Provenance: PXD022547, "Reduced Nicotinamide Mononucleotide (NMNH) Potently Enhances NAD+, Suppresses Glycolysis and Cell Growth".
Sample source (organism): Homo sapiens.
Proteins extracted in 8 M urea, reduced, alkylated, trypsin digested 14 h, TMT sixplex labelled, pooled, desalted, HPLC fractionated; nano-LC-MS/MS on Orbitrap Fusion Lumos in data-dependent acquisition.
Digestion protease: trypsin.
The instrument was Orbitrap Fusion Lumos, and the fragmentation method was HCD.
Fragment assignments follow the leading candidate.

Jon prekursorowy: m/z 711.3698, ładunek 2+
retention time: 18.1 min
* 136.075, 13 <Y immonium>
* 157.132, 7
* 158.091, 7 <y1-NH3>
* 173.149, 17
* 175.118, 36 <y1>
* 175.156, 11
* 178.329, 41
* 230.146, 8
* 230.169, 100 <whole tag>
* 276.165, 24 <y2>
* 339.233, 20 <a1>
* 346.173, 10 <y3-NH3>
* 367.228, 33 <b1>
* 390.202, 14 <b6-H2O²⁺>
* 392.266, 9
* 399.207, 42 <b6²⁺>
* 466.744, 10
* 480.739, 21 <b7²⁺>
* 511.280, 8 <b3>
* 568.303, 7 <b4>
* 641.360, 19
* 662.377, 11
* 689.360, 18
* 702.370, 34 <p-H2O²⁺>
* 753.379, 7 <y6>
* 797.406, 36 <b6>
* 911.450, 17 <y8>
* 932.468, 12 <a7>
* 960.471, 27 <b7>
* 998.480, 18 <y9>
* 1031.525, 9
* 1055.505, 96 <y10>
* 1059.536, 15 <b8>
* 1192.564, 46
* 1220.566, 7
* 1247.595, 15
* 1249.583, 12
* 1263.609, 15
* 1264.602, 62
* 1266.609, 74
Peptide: (tmt)-HGSGTQYVSTR - 99%
Mods: a TMT 6/10/11-plex tag on the N-terminus; Error: -0.8 ppm; Matched intensity: 61%; Bond coverage: 10 of 10; Taxon: Homo sapiens; Observed mass: 1420.725 Da; Order not fixed by the main ion series: none